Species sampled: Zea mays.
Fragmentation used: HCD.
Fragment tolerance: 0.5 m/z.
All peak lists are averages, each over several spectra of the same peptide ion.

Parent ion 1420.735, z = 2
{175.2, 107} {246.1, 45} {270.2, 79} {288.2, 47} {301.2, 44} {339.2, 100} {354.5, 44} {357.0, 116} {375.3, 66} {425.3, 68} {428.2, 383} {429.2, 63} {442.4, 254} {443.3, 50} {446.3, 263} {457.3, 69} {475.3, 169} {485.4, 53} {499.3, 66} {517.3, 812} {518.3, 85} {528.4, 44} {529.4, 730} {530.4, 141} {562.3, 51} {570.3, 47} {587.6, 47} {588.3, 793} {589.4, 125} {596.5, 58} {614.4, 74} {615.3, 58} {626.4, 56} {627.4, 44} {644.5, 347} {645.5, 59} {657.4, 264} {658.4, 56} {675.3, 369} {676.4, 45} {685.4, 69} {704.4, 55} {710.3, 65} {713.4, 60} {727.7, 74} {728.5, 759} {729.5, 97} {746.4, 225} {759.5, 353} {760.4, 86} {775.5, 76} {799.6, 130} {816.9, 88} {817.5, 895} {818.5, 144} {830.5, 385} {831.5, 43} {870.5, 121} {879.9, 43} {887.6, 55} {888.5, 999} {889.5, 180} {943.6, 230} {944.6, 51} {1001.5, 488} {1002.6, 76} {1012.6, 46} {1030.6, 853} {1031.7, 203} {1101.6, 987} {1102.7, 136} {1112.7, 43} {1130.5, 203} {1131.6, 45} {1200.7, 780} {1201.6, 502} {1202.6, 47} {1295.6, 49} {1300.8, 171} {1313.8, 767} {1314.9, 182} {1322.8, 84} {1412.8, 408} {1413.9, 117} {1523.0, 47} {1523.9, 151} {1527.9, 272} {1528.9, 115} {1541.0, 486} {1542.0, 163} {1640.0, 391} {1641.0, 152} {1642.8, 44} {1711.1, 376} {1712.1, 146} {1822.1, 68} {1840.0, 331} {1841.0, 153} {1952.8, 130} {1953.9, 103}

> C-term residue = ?
Arginine, written R.

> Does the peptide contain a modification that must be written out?
Yes. The peptide carries the following: acetylation on the N-terminus.

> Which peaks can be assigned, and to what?
175.2,y1 +R
246.1,y2 +A
442.4,y4 +PV
529.4,y5 +S
644.5,y6 +D
759.5,y7 +D
830.5,y8 +A
943.6,y9 +L
1030.6,y10 +S
1101.6,y11 +A
1200.7,y12 +V
1313.8,y13 +L
1412.8,y14 +V
1541.0,y15 +Q
1640.0,y16 +V
1711.1,y17 +A
1840.0,y18 +E
288.2,b3 +(+42.01)-ASS
375.3,b4 +S
446.3,b5 +A
517.3,b6 +A
588.3,b7 +A
675.3,b8 +S
746.4,b9 +A
817.5,b10 +A
888.5,b11 +A
1001.5,b12 +L
1130.5,b13 +E
1300.8,b15 +AV
1527.9,b17 +QV
1641.0,b18 +L
425.3,y4-NH3
626.4,y6-H2O
1523.0,y15-H2O
1523.9,y15-NH3
1822.1,y18-H2O
270.2,b3-H2O
428.2,b5-H2O
499.3,b6-H2O
570.3,b7-H2O
657.4,b8-H2O
728.5,b9-H2O
799.6,b10-H2O
870.5,b11-H2O
1112.7,b13-H2O
429.2,b5-H2O isotope
443.3,y4 isotope
518.3,b6 isotope
530.4,y5 isotope
589.4,b7 isotope
645.5,y6 isotope
676.4,b8 isotope
729.5,b9-H2O isotope
760.4,y7 isotope
818.5,b10 isotope
831.5,y8 isotope
889.5,b11 isotope
944.6,y9 isotope
1002.6,b12 isotope
1031.7,y10 isotope
1102.7,y11 isotope
1131.6,b13 isotope
1314.9,y13 isotope
1413.9,y14 isotope
1528.9,b17 isotope
1542.0,y15 isotope
1712.1,y17 isotope
1841.0,y18 isotope

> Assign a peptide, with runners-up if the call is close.
(+42.01)-ASSSAAASAAALEAVQVLVASLADDSPVAR
Match probability: 0.99

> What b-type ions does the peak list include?
b3, b4, b5, b6, b7, b8, b9, b10, b11, b12, b13, b15, b17 and b18.

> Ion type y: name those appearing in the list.
y1, y2, y4, y5, y6, y7, y8, y9, y10, y11, y12, y13, y14, y15, y16, y17 and y18.

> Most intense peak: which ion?
The signal at m/z 888.5 corresponds to b11, namely the first 11 residues (ASSSAAASAAA), charge 1+.